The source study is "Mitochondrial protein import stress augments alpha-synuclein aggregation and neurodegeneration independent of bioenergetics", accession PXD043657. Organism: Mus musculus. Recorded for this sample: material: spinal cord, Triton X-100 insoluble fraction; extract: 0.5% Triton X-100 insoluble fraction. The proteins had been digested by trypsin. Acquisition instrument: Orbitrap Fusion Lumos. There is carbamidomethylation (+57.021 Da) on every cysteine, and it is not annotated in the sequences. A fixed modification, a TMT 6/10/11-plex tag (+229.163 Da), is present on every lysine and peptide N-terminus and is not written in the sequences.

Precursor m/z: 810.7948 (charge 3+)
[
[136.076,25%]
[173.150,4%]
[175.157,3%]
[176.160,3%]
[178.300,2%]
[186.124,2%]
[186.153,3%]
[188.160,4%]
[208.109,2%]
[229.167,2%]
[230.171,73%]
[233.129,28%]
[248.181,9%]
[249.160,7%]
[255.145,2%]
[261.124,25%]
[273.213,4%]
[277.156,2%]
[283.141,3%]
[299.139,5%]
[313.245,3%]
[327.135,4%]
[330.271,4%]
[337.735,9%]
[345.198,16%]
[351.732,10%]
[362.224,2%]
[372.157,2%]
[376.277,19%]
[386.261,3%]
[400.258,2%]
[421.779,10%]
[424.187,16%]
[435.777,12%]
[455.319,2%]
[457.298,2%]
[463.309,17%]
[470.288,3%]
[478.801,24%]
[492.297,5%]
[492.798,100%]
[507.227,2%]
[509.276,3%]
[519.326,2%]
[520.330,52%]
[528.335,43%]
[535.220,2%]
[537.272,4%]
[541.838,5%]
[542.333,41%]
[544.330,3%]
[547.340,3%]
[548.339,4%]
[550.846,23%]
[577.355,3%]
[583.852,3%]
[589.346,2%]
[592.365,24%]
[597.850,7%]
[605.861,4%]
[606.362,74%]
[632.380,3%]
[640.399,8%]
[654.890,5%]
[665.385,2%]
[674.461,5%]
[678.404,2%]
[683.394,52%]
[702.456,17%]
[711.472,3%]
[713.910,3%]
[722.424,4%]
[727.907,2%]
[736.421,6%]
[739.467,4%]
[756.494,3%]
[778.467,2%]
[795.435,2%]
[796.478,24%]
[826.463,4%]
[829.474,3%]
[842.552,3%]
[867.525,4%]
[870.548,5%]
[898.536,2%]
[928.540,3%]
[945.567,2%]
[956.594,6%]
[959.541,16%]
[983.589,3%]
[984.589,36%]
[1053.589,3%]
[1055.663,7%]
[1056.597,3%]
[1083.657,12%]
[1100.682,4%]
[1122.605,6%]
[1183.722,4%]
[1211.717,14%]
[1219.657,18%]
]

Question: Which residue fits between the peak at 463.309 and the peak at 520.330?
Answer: The two peaks differ by 57.021; this matches glycine (G), residue mass 57.021.

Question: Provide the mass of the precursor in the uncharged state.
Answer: Neutral mass = 3 × (m/z − 1.00728) = 2429.363 Da.

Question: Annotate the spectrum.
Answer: 376.277 [y1]; 463.309 [y2]; 520.330 [y3]; 683.394 [y4]; 796.478 [y5]; 959.541 [y6]; 1122.605 [y7]; 1219.657 [y8]; 345.198 [b1]; 702.456 [b2]; 351.732 [b2^2]; 400.258 [b3^2]; 870.548 [b4]; 435.777 [b4^2]; 984.589 [b5]; 492.798 [b5^2]; 1083.657 [b6]; 542.333 [b6^2]; 1211.717 [b7]; 606.362 [b7^2]; 654.890 [b8^2]; 736.421 [b9^2]; 665.385 [y4-H2O]; 778.467 [y5-H2O]; 597.850 [b7-NH3^2]; 727.907 [b9-NH3^2]; 674.461 [a2]; 842.552 [a4]; 956.594 [a5]; 1055.663 [a6]; 1183.722 [a7]; 233.129 [int. PY-CO]; 249.160 [int. YL-CO]; 261.124 [int. PY]; 277.156 [int. YL]; 283.141 [int. PAN]; 299.139 [int. YY-CO]; 327.135 [int. YY]; 424.187 [int. PYY]; 455.319 [int. KP]; 537.272 [int. PYYL]; 640.399 [int. KPAN]; 136.076 [Y immonium]; 230.171 [whole tag]

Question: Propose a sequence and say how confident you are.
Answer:
  DKPANVQPYYLYGSK (99%)

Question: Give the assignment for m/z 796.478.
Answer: m/z 796.478 is identified as y5, representing the last 5 residues (LYGSK), charge 1+.

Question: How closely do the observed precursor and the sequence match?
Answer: m/z (calc) = 810.7927; error = +2.6 ppm.

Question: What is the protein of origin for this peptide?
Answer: Cytoplasmic FMR1-interacting protein 2 (Cyfip2, Q5SQX6), residues 877 to 891.

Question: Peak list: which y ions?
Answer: y1, y2, y3, y4, y5, y6, y7 and y8.